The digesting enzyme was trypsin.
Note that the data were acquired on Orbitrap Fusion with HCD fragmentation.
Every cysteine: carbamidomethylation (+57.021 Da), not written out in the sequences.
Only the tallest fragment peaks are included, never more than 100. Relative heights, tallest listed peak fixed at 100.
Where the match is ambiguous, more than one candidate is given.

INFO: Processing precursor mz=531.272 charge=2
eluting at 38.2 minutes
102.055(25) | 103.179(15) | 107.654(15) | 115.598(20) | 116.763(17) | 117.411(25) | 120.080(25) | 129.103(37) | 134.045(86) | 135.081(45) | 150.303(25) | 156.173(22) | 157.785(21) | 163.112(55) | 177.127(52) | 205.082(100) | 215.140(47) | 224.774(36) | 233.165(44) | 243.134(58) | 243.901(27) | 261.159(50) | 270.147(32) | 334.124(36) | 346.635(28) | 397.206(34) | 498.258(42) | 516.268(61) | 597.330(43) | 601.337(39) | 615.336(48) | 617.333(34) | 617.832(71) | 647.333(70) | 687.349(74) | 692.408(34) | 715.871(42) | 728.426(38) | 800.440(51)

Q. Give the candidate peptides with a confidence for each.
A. TSVVEVLEAD (prob. 0.99)

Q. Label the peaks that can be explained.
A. 134.045 [y1], 205.082 [y2], 334.124 [y3], 516.268 [b5], 615.336 [b6], 728.426 [b7], 270.147 [b3-H2O], 498.258 [b5-H2O], 597.330 [b6-H2O], 102.055 [Imm-E]

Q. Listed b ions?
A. b5, b6 and b7.